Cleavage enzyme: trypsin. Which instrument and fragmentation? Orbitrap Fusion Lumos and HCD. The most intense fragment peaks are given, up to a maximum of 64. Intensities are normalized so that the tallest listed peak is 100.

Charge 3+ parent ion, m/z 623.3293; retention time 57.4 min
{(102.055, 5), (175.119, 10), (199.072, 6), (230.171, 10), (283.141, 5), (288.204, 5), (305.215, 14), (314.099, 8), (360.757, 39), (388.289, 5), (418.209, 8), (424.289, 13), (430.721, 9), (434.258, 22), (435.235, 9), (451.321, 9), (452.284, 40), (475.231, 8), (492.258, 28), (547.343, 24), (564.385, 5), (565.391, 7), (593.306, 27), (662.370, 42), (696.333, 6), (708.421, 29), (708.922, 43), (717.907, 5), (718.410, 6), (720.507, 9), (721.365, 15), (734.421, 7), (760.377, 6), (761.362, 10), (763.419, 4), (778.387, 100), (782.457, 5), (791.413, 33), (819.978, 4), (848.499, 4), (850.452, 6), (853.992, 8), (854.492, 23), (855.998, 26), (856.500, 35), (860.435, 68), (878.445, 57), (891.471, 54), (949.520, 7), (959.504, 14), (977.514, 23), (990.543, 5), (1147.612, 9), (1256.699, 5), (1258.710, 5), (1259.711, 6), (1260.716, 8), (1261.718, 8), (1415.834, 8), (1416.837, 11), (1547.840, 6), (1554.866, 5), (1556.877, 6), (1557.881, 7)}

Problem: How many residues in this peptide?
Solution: Residue count: 14.

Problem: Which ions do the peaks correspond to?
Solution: 102.055 [Imm-E], 175.119 [y1], 305.215 [cleaved tag], 418.209 [y3-NH3], 434.258 [b1], 435.235 [y3], 475.231 [y4-NH3], 492.258 [y4], 547.343 [b2], 593.306 [y5], 662.370 [b3], 721.365 [y6], 760.377 [y7-H2O], 761.362 [y7-NH3], 763.419 [a4], 778.387 [y7], 791.413 [b4], 850.452 [a5], 860.435 [b5-H2O], 878.445 [b5], 891.471 [y8], 949.520 [a6], 959.504 [b6-H2O], 977.514 [b6], 990.543 [y9], 1147.612 [b8]

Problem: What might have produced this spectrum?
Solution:
1) [+304.2071]-ELDESVLGQTGPYR, very strong

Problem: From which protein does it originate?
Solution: Mitochondrial import inner membrane translocase subunit TIM44 (Timm44, O35857), residues 189 to 202.

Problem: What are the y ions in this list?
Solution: y1, y3, y4, y5, y6, y7, y8 and y9.

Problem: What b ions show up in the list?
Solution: b1, b2, b3, b4, b5, b6 and b8.

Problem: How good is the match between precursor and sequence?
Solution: The m/z should be 623.3289 in theory, so the error is +0.7 ppm.